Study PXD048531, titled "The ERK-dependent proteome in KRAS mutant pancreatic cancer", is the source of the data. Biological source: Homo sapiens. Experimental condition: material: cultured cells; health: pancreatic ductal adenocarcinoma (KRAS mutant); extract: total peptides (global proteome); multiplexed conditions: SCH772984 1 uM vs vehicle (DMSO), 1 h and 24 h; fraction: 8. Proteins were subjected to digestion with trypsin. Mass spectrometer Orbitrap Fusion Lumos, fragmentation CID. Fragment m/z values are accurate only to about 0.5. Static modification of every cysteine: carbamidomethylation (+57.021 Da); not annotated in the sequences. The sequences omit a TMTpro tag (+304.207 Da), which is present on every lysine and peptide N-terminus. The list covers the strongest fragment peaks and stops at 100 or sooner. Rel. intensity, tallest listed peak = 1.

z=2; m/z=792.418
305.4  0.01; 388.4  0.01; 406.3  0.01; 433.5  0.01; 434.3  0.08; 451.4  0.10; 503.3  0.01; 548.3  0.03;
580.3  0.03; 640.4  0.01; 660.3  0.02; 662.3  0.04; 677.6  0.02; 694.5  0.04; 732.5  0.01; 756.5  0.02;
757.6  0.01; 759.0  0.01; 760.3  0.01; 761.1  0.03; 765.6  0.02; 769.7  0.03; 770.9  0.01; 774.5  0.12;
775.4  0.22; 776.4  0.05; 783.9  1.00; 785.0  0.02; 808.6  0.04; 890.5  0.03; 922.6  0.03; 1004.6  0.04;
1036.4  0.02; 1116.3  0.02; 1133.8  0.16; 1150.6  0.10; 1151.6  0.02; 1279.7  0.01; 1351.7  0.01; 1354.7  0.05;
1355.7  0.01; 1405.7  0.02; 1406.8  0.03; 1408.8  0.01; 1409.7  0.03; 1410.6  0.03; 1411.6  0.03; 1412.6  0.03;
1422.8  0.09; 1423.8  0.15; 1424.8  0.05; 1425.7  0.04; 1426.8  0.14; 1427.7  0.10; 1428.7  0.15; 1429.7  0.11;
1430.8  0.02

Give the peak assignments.
451.4 = y1, 580.3 = y2, 694.5 = y3, 808.6 = y4, 922.6 = y5, 1150.6 = y7, 434.3 = b1, 548.3 = b2, 662.3 = b3, 890.5 = b5, 1004.6 = b6, 1133.8 = b7 or y7-NH3, 783.9 = precursor-H2O 2+, 1151.6 = y7 M+1

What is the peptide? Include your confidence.
ENNNNNEK
Confidence: almost certain

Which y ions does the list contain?
y1, y2, y3, y4, y5 and y7.

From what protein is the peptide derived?
Coilin (COIL, P38432), residues 137 to 144.